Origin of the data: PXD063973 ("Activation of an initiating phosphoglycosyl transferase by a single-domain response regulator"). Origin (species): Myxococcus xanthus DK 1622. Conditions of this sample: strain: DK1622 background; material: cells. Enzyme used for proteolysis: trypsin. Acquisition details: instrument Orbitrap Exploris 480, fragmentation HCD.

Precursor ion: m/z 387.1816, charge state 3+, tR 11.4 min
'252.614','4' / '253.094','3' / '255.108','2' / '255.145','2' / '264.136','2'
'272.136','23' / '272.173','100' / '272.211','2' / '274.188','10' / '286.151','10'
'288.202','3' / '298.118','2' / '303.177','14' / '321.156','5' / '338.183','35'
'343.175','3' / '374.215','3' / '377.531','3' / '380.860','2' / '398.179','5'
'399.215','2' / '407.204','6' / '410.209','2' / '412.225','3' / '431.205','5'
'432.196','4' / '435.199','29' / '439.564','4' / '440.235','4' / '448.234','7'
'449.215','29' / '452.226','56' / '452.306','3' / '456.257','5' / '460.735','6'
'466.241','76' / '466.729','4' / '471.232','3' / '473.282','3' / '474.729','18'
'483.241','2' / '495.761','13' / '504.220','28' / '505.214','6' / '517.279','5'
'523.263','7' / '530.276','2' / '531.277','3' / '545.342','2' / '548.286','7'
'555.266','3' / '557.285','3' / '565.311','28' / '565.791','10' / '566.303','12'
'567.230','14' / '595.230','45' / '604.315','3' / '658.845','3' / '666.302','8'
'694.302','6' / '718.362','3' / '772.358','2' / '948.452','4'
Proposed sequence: RDYC[Carbamidomethyl]VQYR, probability 99%
Mods: carbamidomethylation on C4
Calculated mass: 1158.5240 Da
Precursor mass error: -0.9 ppm
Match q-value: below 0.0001
Protein match: Rhs element Vgr family protein (MXAN_4800, Q1D312)
Taxon: Myxococcus xanthus
Order taken from the database: R1-D2, Y7-R8
Peak assignments: [(255.108, "b2-NH3"), (272.136, "b2"), (298.118, "b4²⁺"), (321.156, "y2-NH3"), (338.183, "y2"), (407.204, "a3"), (435.199, "b3"), (448.234, "y3-H2O"), (449.215, "y3-NH3"), (466.241, "y3"), (548.286, "y4-NH3"), (565.311, "y4"), (595.230, "b4"), (666.302, "a5"), (694.302, "b5")]